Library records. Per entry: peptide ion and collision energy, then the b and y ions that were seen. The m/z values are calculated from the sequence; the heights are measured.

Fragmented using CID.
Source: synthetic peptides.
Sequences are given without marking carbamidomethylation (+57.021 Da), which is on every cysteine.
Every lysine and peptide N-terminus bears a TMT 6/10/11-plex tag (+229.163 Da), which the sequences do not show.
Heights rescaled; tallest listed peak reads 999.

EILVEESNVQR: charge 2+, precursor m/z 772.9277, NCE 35
m/z: 303.178 Int.: 30 = y2
m/z: 359.213 Int.: 769 = b1
m/z: 402.246 Int.: 80 = y3
m/z: 472.297 Int.: 829 = b2
m/z: 516.289 Int.: 70 = y4
m/z: 585.381 Int.: 979 = b3
m/z: 593.825 Int.: 20 = y10++
m/z: 603.321 Int.: 999 = y5
m/z: 684.449 Int.: 879 = b4
m/z: 732.363 Int.: 739 = y6
m/z: 813.492 Int.: 839 = b5
m/z: 861.406 Int.: 719 = y7
m/z: 942.535 Int.: 669 = b6
m/z: 960.474 Int.: 839 = y8
m/z: 1029.567 Int.: 190 = b7
m/z: 1073.559 Int.: 919 = y9
m/z: 1143.609 Int.: 270 = b8
m/z: 1186.643 Int.: 669 = y10
m/z: 1242.678 Int.: 230 = b9
m/z: 1370.736 Int.: 260 = b10

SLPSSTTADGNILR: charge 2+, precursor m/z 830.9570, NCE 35
m/z: 288.203 Int.: 10 = y2
m/z: 317.202 Int.: 190 = b1
m/z: 401.287 Int.: 20 = y3
m/z: 430.286 Int.: 330 = b2
m/z: 515.330 Int.: 10 = y4
m/z: 527.339 Int.: 10 = b3
m/z: 572.352 Int.: 999 = y5
m/z: 614.371 Int.: 40 = b4
m/z: 616.318 Int.: 10 = y12++
m/z: 672.859 Int.: 20 = y13++
m/z: 687.378 Int.: 100 = y6
m/z: 701.403 Int.: 40 = b5
m/z: 758.416 Int.: 30 = y7
m/z: 802.451 Int.: 50 = b6
m/z: 859.463 Int.: 50 = y8
m/z: 903.498 Int.: 40 = b7
m/z: 960.511 Int.: 40 = y9
m/z: 974.536 Int.: 40 = b8
m/z: 1047.543 Int.: 40 = y10
m/z: 1089.562 Int.: 789 = b9
m/z: 1134.575 Int.: 50 = y11
m/z: 1146.584 Int.: 10 = b10
m/z: 1231.628 Int.: 779 = y12
m/z: 1260.627 Int.: 50 = b11
m/z: 1344.712 Int.: 90 = y13
m/z: 1373.711 Int.: 40 = b12
m/z: 1486.795 Int.: 70 = b13

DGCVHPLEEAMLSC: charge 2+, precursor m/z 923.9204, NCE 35
m/z: 345.197 Int.: 30 = b1
m/z: 504.760 Int.: 50 = b7++
m/z: 562.249 Int.: 30 = b3
m/z: 569.282 Int.: 100 = b8++
m/z: 633.803 Int.: 190 = b9++
m/z: 661.318 Int.: 90 = b4
m/z: 669.321 Int.: 999 = b10++
m/z: 734.842 Int.: 719 = b11++
m/z: 791.384 Int.: 250 = b12++
m/z: 798.377 Int.: 420 = b5
m/z: 834.900 Int.: 290 = b13++
m/z: 839.327 Int.: 30 = y7
m/z: 895.429 Int.: 40 = b6
m/z: 1008.513 Int.: 60 = b7
m/z: 1049.464 Int.: 120 = y9
m/z: 1137.556 Int.: 50 = b8
m/z: 1186.523 Int.: 30 = y10
m/z: 1266.599 Int.: 50 = b9
m/z: 1337.636 Int.: 40 = b10
m/z: 1468.676 Int.: 30 = b11
m/z: 1502.644 Int.: 20 = y13
m/z: 1581.760 Int.: 10 = b12

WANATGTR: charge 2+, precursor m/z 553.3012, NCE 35
m/z: 175.119 Int.: 210 = y1
m/z: 276.167 Int.: 20 = y2
m/z: 333.188 Int.: 60 = y3
m/z: 345.680 Int.: 40 = y7++
m/z: 416.250 Int.: 470 = b1
m/z: 434.236 Int.: 130 = y4
m/z: 487.287 Int.: 280 = b2
m/z: 505.273 Int.: 260 = y5
m/z: 601.330 Int.: 410 = b3
m/z: 619.316 Int.: 320 = y6
m/z: 672.367 Int.: 569 = b4
m/z: 690.353 Int.: 999 = y7
m/z: 773.414 Int.: 539 = b5
m/z: 830.436 Int.: 320 = b6
m/z: 931.484 Int.: 410 = b7

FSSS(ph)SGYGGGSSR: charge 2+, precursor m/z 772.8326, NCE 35
m/z: 262.151 Int.: 10 = y2
m/z: 349.183 Int.: 70 = y3
m/z: 377.239 Int.: 180 = b1
m/z: 406.204 Int.: 60 = y4
m/z: 463.226 Int.: 110 = y5
m/z: 464.271 Int.: 140 = b2
m/z: 520.247 Int.: 300 = y6
m/z: 551.303 Int.: 90 = b3
m/z: 584.717 Int.: 50 = y12++
m/z: 683.311 Int.: 180 = y7
m/z: 718.301 Int.: 60 = b4
m/z: 740.332 Int.: 699 = y8
m/z: 805.333 Int.: 20 = b5
m/z: 827.364 Int.: 999 = y9
m/z: 862.355 Int.: 60 = b6
m/z: 994.363 Int.: 40 = y10
m/z: 1025.418 Int.: 190 = b7
m/z: 1081.395 Int.: 30 = y11
m/z: 1082.439 Int.: 90 = b8
m/z: 1139.461 Int.: 30 = b9
m/z: 1168.427 Int.: 100 = y12
m/z: 1196.482 Int.: 30 = b10
m/z: 1283.514 Int.: 10 = b11